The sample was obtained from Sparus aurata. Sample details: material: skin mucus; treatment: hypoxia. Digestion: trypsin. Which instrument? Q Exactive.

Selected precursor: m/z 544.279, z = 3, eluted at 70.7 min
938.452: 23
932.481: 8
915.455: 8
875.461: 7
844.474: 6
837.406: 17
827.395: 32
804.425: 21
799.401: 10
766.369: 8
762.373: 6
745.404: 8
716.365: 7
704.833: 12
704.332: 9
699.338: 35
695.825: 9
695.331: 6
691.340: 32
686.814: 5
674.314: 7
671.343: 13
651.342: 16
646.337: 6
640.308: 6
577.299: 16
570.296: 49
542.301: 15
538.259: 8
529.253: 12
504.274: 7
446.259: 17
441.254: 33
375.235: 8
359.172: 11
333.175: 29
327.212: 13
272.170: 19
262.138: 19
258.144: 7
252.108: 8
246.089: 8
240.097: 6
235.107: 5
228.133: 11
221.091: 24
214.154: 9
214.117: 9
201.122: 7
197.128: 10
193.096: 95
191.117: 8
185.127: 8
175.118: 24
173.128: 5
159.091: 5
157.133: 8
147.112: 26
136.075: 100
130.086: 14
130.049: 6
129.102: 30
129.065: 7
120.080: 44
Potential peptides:
- RGLNEEQLNMLADK | 0.99
Modifications: none; Formula: C67H115N21O24S; Monoisotopic mass: 1629.8145 Da; Intensity explained: 41%; Residues the ladder does not order: R1-L3
Peak assignments:
147.112 → y1 +K
262.138 → y2 +D
333.175 → y3 +A
446.259 → y4 +L
577.299 → y5 +M
691.340 → y6 +N
804.425 → y7 +L
932.481 → y8 +Q
327.212 → b3 +RGL
441.254 → b4 +N
570.296 → b5 +E
699.338 → b6 +E
827.395 → b7 +Q
129.102 → y1-18
130.086 → y1-17
674.314 → y6-17
915.455 → y8-17
542.301 → a5
671.343 → a6
799.401 → a7
359.172 → int LNM